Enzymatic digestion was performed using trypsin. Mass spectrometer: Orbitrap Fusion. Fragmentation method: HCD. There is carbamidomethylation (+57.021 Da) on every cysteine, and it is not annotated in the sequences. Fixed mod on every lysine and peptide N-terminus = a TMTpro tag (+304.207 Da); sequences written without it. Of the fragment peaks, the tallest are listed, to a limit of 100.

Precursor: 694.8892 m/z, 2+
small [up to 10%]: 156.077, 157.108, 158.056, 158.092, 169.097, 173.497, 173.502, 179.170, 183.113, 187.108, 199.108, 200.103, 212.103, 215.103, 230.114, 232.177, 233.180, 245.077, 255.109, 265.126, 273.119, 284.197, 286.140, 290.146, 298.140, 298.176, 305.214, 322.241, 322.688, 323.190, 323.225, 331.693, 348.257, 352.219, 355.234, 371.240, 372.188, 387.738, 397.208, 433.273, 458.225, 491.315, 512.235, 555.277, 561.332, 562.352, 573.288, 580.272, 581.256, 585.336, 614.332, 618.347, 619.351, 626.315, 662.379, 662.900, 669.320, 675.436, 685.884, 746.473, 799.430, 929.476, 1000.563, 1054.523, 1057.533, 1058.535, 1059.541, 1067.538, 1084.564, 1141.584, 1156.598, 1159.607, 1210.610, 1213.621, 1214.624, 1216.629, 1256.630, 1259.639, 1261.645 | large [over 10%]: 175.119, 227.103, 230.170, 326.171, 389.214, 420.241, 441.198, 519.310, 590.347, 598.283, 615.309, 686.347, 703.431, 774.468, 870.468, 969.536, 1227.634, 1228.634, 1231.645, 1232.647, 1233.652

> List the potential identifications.
1) DVALAPEVDR, probability 99%

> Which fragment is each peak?
y1-18 = 157.108; y1-17 = 158.092; internal-AP = 169.097; y1 = 175.119; internal-VD-28 = 187.108; internal-PE-28 = 199.108; internal-VD = 215.103; internal-PE = 227.103; y2-17 = 273.119; internal-VAL = 284.197; y2 = 290.146; internal-APE = 298.140; intact tag = 305.214; internal-PEV = 326.171; internal-VALA = 355.234; y3-17 = 372.188; y3 = 389.214; internal-APEV = 397.208; b1 = 420.241; internal-PEVD = 441.198; a2 = 491.315; b2 = 519.310; a3 = 562.352; b3 = 590.347; y5-17 = 598.283; y5 = 615.309; y6-17 = 669.320; a4 = 675.436; precursor-18^2+ = 685.884; y6 = 686.347; b4 = 703.431; a5 = 746.473; b5 = 774.468; y7 = 799.430; y8 = 870.468; y9 = 969.536; b7 = 1000.563

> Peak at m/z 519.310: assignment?
mz=519.310; ion=b2; description=the first 2 residues (DV), charge 1+

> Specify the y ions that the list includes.
y1, y2, y3, y5, y6, y7, y8 and y9.

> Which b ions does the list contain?
b1, b2, b3, b4, b5 and b7.

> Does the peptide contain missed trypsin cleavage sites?
No, none.